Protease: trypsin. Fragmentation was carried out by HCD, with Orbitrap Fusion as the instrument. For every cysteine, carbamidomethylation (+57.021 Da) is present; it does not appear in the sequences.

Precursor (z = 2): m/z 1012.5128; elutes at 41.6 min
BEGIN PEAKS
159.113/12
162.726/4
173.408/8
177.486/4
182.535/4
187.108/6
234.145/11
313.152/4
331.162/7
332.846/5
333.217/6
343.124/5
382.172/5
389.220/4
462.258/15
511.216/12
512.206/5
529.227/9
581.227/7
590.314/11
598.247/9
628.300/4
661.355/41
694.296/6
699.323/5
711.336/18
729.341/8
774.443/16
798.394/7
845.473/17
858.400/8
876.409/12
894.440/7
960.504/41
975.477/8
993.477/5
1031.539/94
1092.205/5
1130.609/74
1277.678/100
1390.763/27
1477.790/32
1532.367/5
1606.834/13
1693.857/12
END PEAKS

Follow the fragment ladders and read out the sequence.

From precursor m/z 1012.5128 and charge 2+, the neutral mass comes to 2023.011 Da.

y fragments, read from the C-terminus, starting with one water and one proton (19.018):
y2 234.145: +215.127 = a gap that fits K + S (order open)
y3 333.217: +99.072 = V
y4 462.258: +129.041 = E
y5 590.314: +128.056 = Q
y6 661.355: +71.041 = A
y7 774.443: +113.088 = L/I
y8 845.473: +71.030 = A
y9 960.504: +115.031 = D
y10 1031.539: +71.035 = A
y11 1130.609: +99.070 = V
y12 1277.678: +147.069 = F
y13 1390.763: +113.085 = L/I
y14 1477.790: +87.027 = S
y15 1606.834: +129.044 = E
y16 1693.857: +87.023 = S
Delta (MH+ - last y): 330.16 = an open gap

b ladder, starting at 1.007 for a proton, read from the N-terminus:
b2 187.108: +186.101 = a gap that fits S + V (order open)
b4 331.162: +144.054 = a gap that fits G + S (order open)

Reading, N- to C-terminus: {186.101}{144.054}SESLFVADALAQEV{215.127} (unresolved stretches are given as masses). L is written for L/I.

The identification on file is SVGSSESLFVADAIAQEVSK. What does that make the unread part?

186.101 Da is SV, whose residues add up to 186.100.
144.054 Da is GS, whose residues add up to 144.053.
215.127 Da is SK, whose residues add up to 215.127.
The peptide's calculated mass is 2023.011 Da.

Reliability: confident, 99%
Identified fragments:
234.15  y2
333.22  y3
462.26  y4
590.31  y5
661.36  y6
774.44  y7
845.47  y8
960.50  y9
1031.54  y10
1130.61  y11
1277.68  y12
1390.76  y13
1477.79  y14
1606.83  y15
1693.86  y16
187.11  b2
331.16  b4
313.15  b4-H2O
529.23  b6-H2O
729.34  b8-H2O
876.41  b9-H2O
975.48  b10-H2O
159.11  a2